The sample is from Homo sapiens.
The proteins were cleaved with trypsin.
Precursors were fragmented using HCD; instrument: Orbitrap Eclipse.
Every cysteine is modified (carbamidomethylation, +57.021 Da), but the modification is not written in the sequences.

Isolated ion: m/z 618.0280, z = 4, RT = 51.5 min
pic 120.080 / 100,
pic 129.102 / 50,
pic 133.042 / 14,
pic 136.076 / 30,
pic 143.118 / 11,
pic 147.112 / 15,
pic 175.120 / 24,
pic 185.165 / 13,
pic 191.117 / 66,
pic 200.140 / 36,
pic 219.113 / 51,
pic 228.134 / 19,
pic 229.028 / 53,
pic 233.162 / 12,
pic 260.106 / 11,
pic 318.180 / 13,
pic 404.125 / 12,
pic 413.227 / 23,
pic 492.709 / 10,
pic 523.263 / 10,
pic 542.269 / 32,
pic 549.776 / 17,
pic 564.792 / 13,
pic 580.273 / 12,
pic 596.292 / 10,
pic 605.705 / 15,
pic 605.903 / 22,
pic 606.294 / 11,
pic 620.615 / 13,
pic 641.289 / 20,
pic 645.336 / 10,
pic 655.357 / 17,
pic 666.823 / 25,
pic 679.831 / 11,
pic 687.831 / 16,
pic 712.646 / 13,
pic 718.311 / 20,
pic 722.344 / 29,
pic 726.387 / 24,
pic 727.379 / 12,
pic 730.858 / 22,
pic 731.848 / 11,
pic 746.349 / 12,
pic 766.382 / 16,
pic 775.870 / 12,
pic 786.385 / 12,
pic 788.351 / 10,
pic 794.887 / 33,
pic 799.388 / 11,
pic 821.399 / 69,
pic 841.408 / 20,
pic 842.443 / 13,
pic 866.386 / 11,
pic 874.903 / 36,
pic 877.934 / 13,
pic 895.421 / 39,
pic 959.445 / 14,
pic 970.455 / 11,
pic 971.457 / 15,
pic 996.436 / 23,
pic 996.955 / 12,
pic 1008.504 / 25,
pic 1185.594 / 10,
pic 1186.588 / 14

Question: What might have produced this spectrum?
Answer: AFVCDQCGAQFSKEDALETHR
Probability correct: 99%
Runners-up: none close

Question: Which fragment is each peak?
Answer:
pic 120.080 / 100 [immonium F],
pic 129.102 / 50 [n/a],
pic 133.042 / 14 [immonium C(cam)],
pic 136.076 / 30 [n/a],
pic 143.118 / 11 [n/a],
pic 147.112 / 15 [n/a],
pic 175.120 / 24 [y1],
pic 185.165 / 13 [n/a],
pic 191.117 / 66 [a2],
pic 200.140 / 36 [n/a],
pic 219.113 / 51 [b2],
pic 228.134 / 19 [n/a],
pic 229.028 / 53 [n/a],
pic 233.162 / 12 [n/a],
pic 260.106 / 11 [internal VC],
pic 318.180 / 13 [b3],
pic 404.125 / 12 [internal CDQ],
pic 413.227 / 23 [y3],
pic 492.709 / 10 [n/a],
pic 523.263 / 10 [n/a],
pic 542.269 / 32 [y4],
pic 549.776 / 17 [y9++],
pic 564.792 / 13 [n/a],
pic 580.273 / 12 [n/a],
pic 596.292 / 10 [n/a],
pic 605.705 / 15 [n/a],
pic 605.903 / 22 [n/a],
pic 606.294 / 11 [n/a],
pic 620.615 / 13 [n/a],
pic 641.289 / 20 [n/a],
pic 645.336 / 10 [n/a],
pic 655.357 / 17 [y5],
pic 666.823 / 25 [y11++],
pic 679.831 / 11 [n/a],
pic 687.831 / 16 [n/a],
pic 712.646 / 13 [n/a],
pic 718.311 / 20 [n/a],
pic 722.344 / 29 [y12-NH3++],
pic 726.387 / 24 [y6],
pic 727.379 / 12 [n/a],
pic 730.858 / 22 [y12++],
pic 731.848 / 11 [n/a],
pic 746.349 / 12 [n/a],
pic 766.382 / 16 [y13++],
pic 775.870 / 12 [n/a],
pic 786.385 / 12 [y14-NH3++],
pic 788.351 / 10 [n/a],
pic 794.887 / 33 [y14++],
pic 799.388 / 11 [n/a],
pic 821.399 / 69 [n/a],
pic 841.408 / 20 [y7],
pic 842.443 / 13 [n/a],
pic 866.386 / 11 [y15-NH3++],
pic 874.903 / 36 [y15++],
pic 877.934 / 13 [n/a],
pic 895.421 / 39 [n/a],
pic 959.445 / 14 [n/a],
pic 970.455 / 11 [y8],
pic 971.457 / 15 [n/a],
pic 996.436 / 23 [y17++],
pic 996.955 / 12 [n/a],
pic 1008.504 / 25 [n/a],
pic 1185.594 / 10 [y10],
pic 1186.588 / 14 [y10 M+1]